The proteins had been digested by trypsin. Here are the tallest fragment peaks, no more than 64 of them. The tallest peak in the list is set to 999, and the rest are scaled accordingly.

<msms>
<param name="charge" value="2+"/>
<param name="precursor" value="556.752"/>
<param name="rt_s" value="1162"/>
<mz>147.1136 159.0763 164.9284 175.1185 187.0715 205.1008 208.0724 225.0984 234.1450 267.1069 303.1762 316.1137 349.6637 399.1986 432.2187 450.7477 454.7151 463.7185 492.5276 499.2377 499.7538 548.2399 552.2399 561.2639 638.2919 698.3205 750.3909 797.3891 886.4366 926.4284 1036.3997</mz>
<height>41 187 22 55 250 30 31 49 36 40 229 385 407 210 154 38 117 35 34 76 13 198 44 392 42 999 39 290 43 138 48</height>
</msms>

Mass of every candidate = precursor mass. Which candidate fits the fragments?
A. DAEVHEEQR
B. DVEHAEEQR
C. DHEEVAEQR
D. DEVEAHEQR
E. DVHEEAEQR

A, DAEVHEEQR. Matches among the b and y ions: 14 for A, 6 for B, 4 for C, 4 for D and 4 for E.

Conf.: confident, 99%
Marked peaks: 159.0763 is a(2); 175.1185 is y(1); 187.0715 is b(2); 267.1069 is internal HE; 303.1762 is y(2); 316.1137 is b(3); 349.6637 is y(5)++; 399.1986 is y(6)++; 432.2187 is y(3); 454.7151 is y(7)-H2O++; 463.7185 is y(7)++; 499.2377 is y(8)++; 548.2399 is parent-NH3++; 552.2399 is b(5); 561.2639 is y(4); 698.3205 is y(5); 797.3891 is y(6); 926.4284 is y(7)